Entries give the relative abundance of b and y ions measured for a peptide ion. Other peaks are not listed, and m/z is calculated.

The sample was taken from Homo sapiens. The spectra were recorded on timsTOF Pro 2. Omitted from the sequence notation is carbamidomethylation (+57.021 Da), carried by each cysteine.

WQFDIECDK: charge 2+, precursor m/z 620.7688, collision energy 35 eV
262.140=77 = y2
315.145=43 = b2
422.170=100 = y3
462.214=27 = b3
551.213=36 = y4
577.241=16 = b4
664.297=66 = y5
779.324=72 = y6
926.392=96 = y7
1054.451=74 = y8
1094.425=39 = b8

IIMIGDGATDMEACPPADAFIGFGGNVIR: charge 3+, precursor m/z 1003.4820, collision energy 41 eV
288.203=57 = y2
358.216=62 = b3
387.271=48 = y3
471.300=44 = b4
558.336=62 = y5
615.357=70 = y6
762.426=69 = y7
765.907=100 = y15(2+)
771.407=45 = b8
819.447=74 = y8
872.455=59 = b9
932.531=25 = y9
1079.600=26 = y10
1119.520=48 = y21(2+)
1150.637=9 = y11
1247.565=45 = b12
1433.754=25 = y14

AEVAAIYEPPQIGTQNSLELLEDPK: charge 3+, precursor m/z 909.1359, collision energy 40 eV
300.155=48 = b3
371.193=56 = b4
442.230=28 = b5
555.314=57 = b6
643.335=37 = y11(2+)
714.403=39 = y6
718.377=37 = b7
722.370=50 = y13(2+)
778.912=53 = y14(2+)
843.446=20 = y7
847.420=13 = b8
891.468=16 = y16(2+)
939.994=100 = y17(2+)
956.530=37 = y8
1004.515=37 = y18(2+)
1043.562=31 = y9
1086.047=47 = y19(2+)
1157.605=29 = y10
1169.584=15 = b11
1339.689=15 = b13

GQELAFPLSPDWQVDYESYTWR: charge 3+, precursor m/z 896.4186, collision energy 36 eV
315.130=32 = b3
361.198=53 = y2
428.214=24 = b4
462.246=88 = y3
499.251=35 = b5
609.775=5 = y9(2+)
625.309=60 = y4
646.320=100 = b6
673.804=30 = y10(2+)
712.341=95 = y5
743.372=5 = b7
766.844=13 = y11(2+)
841.384=31 = y6
856.456=34 = b8
872.884=82 = y13(2+)
916.400=37 = y14(2+)
943.488=33 = b9
1004.447=52 = y7
1021.468=84 = y16(2+)
1095.002=37 = y17(2+)
1119.474=28 = y8
1130.521=25 = y18(2+)
1218.543=31 = y9
1341.647=32 = b12
1469.706=18 = b13
1532.680=14 = y11

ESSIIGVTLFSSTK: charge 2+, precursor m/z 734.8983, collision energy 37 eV
304.114=47 = b3
417.198=45 = b4
422.225=100 = y4
569.293=44 = y5
682.377=11 = y6
783.425=84 = y7
882.493=53 = y8
939.515=58 = y9
1052.599=60 = y10

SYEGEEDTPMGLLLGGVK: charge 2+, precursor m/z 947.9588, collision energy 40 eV
251.103=66 = b2
360.224=52 = y4
380.145=63 = b3
473.308=29 = y5
566.209=43 = b5
586.392=100 = y6
695.252=45 = b6
699.476=39 = y7
756.498=60 = y8
810.279=44 = b7
911.326=42 = b8
984.591=59 = y10
1085.639=65 = y11
1200.666=34 = y12
1329.708=37 = y13

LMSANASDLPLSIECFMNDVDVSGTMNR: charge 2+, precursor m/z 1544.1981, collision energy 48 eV
420.202=69 = y3
517.244=64 = b5
578.271=61 = y5
665.304=58 = y6
790.340=51 = b8
879.399=47 = y8
903.424=100 = b9
978.467=11 = y9
1093.494=52 = y10
1113.561=32 = b11
1200.593=47 = b12

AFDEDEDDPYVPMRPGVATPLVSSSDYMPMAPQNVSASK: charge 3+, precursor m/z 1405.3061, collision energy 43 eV
392.214=100 = y4
733.384=68 = y7
830.437=56 = y8
1129.567=71 = y11
1158.528=79 = b21(2+)
1197.422=46 = b10
1208.062=82 = b22(2+)
1260.608=11 = y12
1296.490=33 = b11
1509.248=20 = y29(2+)
1543.176=77 = b28(2+)
1692.741=55 = b31(2+)

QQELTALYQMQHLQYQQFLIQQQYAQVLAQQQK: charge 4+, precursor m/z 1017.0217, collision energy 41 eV
275.171=90 = y2
358.208=36 = y6(2+)
403.230=48 = y3
531.289=41 = y4
602.326=86 = y5
671.336=41 = b6
715.410=80 = y6
780.910=75 = y13(2+)
814.478=54 = y7
837.452=79 = y14(2+)
942.537=25 = y8
947.483=48 = b8
1013.574=30 = y9
1066.515=20 = b17(2+)
1075.542=100 = b9
1140.049=79 = b18(2+)
1176.637=36 = y10
1334.641=40 = b11
1432.754=49 = y12
1560.813=27 = y13

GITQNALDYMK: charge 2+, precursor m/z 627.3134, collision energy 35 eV
278.153=58 = y2
441.217=62 = y3
556.244=62 = y4
669.328=22 = y5
698.383=100 = b7
740.365=27 = y6
854.408=30 = y7
982.466=18 = y8
1083.514=31 = y9

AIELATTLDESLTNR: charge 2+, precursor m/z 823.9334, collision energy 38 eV
314.171=19 = b3
390.210=47 = y3
427.255=41 = b4
498.292=43 = b5
590.326=32 = y5
599.340=42 = b6
700.388=49 = b7
719.368=36 = y6
813.472=31 = b8
834.395=34 = y7
947.479=45 = y8
1048.527=26 = y9
1057.541=41 = b10
1149.575=100 = y10
1220.612=34 = y11
1333.696=6 = y12

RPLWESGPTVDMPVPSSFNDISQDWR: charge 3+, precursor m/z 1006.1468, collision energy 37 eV
361.198=39 = y2
476.225=24 = y3
512.764=32 = b9(2+)
562.298=31 = b10(2+)
604.284=33 = y4
619.812=23 = b11(2+)
634.289=42 = y10(2+)
682.367=22 = b5
685.332=37 = b12(2+)
691.316=4 = y5
726.331=58 = y12(2+)
733.858=32 = b13(2+)
769.399=39 = b6
783.393=100 = b14(2+)
804.400=27 = y6
824.392=27 = y14(2+)
826.421=7 = b7
831.919=25 = b15(2+)
875.435=36 = b16(2+)
919.427=22 = y7
947.425=20 = y16(2+)
992.485=25 = b18(2+)
1033.470=39 = y8
1049.507=22 = b19(2+)
1123.589=11 = b10
1163.562=23 = b21(2+)
1168.037=18 = y21(2+)
1180.538=19 = y9
1232.558=4 = y22(2+)
1238.616=27 = b11
1267.570=16 = y10
1369.657=17 = b12
1451.655=18 = y12
1565.778=16 = b14

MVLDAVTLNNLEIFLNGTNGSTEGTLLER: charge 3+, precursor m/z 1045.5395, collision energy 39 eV
304.162=100 = y2
629.333=56 = b6
688.399=13 = y6
724.852=71 = y14(2+)
817.441=27 = y7
843.464=45 = b8
918.489=85 = y8
1146.577=55 = y21(2+)
1176.585=28 = y11
1448.698=27 = y14
1573.829=69 = b14